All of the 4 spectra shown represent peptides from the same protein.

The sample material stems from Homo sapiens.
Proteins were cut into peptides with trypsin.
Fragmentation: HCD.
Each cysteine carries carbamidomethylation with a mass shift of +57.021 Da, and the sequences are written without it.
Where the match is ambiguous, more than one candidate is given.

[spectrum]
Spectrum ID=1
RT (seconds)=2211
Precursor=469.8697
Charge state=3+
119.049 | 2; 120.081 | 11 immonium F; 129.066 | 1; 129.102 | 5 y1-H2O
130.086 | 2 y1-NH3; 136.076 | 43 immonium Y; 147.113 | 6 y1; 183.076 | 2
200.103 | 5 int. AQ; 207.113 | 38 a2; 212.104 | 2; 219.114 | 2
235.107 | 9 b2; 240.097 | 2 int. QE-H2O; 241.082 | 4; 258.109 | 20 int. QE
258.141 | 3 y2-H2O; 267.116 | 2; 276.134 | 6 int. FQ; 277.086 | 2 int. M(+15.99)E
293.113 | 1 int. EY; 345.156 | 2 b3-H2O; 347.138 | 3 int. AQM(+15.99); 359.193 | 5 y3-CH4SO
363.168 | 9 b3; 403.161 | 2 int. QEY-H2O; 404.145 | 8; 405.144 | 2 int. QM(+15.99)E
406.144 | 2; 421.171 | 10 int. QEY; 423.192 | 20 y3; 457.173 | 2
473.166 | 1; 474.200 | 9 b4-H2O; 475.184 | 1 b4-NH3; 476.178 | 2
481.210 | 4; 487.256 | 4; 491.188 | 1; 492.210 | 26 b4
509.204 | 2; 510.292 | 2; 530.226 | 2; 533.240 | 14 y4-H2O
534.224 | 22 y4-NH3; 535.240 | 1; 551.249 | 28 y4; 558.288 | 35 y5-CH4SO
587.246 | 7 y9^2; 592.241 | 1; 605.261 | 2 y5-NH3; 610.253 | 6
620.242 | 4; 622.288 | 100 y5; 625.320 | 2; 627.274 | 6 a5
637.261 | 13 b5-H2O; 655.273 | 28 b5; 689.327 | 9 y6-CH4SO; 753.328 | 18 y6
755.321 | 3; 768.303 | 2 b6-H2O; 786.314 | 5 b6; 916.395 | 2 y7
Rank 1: SFQEYMAQM(+15.99)EK - 0.99

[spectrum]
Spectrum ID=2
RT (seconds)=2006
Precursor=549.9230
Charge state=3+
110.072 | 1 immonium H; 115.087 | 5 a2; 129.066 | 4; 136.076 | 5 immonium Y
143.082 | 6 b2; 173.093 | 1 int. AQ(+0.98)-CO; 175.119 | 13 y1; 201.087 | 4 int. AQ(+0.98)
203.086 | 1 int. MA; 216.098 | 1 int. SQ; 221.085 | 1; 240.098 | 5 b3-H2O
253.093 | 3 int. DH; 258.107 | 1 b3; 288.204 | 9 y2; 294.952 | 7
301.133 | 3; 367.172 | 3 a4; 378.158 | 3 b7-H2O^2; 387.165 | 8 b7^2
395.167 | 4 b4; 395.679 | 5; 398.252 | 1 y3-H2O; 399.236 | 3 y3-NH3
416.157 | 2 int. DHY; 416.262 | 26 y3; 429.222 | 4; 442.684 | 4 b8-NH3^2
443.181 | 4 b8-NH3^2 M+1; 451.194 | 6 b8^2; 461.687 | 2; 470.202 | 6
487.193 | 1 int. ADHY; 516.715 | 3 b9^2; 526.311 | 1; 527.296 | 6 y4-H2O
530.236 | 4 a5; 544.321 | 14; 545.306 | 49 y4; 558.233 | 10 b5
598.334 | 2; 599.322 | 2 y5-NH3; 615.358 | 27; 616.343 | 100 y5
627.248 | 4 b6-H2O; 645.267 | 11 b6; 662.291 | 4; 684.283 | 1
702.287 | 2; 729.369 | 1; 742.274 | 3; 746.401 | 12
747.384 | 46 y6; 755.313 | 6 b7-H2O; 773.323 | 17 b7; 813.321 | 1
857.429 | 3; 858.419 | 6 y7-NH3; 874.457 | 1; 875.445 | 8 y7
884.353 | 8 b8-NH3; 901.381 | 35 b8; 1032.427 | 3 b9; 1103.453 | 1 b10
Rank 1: AADHYSQQMAQ(+0.98)QLR - 0.98

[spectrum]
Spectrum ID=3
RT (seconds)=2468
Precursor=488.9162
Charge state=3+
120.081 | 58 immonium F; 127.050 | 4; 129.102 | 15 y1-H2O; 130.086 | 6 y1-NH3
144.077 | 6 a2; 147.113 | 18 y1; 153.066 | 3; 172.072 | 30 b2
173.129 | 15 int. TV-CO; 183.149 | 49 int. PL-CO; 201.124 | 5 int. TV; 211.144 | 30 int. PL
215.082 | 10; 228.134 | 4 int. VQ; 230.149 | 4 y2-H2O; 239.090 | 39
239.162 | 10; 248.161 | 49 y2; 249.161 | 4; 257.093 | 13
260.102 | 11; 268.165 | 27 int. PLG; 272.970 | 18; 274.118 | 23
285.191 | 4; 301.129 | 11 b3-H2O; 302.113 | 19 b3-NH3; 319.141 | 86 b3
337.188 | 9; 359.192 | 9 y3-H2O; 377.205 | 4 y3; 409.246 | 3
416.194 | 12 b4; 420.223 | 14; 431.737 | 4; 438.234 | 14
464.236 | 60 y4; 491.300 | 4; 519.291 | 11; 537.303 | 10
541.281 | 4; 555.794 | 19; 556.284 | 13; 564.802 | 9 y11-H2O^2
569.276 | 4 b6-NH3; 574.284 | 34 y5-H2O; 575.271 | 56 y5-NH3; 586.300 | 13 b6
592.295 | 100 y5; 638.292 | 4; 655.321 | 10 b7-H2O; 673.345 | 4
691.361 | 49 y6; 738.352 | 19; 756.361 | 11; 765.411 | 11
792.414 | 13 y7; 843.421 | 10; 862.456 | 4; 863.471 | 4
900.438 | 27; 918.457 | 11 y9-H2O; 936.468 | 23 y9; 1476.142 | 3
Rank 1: NGFPLGSTVQSETK - 0.99

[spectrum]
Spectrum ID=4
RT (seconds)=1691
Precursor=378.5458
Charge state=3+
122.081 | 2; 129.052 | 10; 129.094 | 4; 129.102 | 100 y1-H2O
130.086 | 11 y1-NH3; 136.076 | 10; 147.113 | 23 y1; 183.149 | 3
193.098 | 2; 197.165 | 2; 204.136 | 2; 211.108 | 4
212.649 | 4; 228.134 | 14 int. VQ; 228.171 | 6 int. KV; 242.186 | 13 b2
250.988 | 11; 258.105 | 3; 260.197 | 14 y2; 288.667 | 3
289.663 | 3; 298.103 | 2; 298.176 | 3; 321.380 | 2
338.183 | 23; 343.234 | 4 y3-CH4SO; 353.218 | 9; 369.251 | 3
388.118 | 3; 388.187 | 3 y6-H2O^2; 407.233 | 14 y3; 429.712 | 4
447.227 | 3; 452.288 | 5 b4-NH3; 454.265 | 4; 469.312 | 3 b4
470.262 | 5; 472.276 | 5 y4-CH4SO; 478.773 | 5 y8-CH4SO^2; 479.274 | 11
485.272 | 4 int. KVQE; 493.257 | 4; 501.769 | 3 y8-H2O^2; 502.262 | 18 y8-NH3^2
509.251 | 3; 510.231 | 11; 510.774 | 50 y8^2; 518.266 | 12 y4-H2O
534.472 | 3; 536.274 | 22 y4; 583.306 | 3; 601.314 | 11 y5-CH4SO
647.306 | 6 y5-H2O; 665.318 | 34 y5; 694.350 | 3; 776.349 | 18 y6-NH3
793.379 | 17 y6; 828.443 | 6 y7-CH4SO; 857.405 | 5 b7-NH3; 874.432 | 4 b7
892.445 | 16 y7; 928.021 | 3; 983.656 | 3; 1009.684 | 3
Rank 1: LKVQEEM(+15.99)LK - 0.99

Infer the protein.
Guanylate-binding protein 4 (GBP4, Q96PP9).

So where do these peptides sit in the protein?
NGFPLGSTVQSETK (78-91), AADHYSQQMAQQLR (345-358), SFQEYMAQMEK (537-547), LKVQEEMLK (568-576).

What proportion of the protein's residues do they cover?
In residues: 48 of 640, or 8%.